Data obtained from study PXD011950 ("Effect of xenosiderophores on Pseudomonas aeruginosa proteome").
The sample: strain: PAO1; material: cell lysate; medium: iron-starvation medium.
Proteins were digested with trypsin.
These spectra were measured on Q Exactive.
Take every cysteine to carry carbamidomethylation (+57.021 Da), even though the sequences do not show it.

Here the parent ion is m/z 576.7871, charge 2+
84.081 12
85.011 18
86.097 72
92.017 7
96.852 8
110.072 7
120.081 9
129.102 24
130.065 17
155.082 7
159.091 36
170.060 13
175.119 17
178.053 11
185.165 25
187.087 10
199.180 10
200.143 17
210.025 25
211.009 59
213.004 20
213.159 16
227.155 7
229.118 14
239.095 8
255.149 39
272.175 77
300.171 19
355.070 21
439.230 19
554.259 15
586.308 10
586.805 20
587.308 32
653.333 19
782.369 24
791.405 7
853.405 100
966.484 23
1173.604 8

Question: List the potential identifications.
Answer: WLAEVDYTR, very strong, 99%

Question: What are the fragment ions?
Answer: 853.405 -> y7, 272.175 -> a2, 86.097 -> Imm-L/I, 159.091 -> Imm-W, 782.369 -> y6, 966.484 -> y8, 300.171 -> b2, 439.230 -> y3, 175.119 -> y1, 554.259 -> y4, 229.118 -> EV internal